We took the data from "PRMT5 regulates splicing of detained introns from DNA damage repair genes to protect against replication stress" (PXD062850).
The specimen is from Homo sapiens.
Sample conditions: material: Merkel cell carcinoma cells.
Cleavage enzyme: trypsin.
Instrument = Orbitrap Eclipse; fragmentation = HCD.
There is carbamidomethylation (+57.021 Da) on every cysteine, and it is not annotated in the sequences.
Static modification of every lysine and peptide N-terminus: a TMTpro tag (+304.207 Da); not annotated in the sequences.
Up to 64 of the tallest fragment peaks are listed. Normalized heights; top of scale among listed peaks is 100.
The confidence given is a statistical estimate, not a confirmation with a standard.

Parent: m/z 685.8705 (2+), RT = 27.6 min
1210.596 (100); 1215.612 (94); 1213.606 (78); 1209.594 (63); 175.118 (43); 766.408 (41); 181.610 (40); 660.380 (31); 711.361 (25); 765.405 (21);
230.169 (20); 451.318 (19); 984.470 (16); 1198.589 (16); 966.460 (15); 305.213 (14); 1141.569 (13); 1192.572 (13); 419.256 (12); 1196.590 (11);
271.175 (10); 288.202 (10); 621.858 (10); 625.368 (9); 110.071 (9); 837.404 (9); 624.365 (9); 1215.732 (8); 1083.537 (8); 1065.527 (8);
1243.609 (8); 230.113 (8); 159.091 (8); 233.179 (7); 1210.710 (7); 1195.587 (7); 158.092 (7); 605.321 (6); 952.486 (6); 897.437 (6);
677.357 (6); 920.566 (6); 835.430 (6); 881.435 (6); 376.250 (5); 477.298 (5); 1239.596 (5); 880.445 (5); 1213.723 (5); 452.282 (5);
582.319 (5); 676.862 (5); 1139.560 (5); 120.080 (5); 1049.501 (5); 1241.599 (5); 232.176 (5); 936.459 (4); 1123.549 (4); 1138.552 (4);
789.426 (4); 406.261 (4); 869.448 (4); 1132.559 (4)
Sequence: NYEWSVIR (0.99)
Mods: only the fixed ones
Chemical formula: C57[13C]7H96N14[15N]2O17
Bond coverage: 7 of 7
From protein: Paternally-expressed gene 3 protein (PEG3, Q9GZU2)
Neutral mass: 1369.726 Da
Order not shown by the fragments: none
Fragment annotation: 158.092: y1-NH3, 159.091: Imm-W, 175.118: y1, 271.175: y2-NH3, 288.202: y2, 305.213: intact tag, 419.256: b1, 582.319: b2, 660.380: y5, 676.862: p-H2O^2, 677.357: p-NH3^2, 711.361: b3, 789.426: y6, 869.448: a4, 897.437: b4, 952.486: y7, 966.460: b5-H2O, 984.470: b5, 1065.527: b6-H2O, 1083.537: b6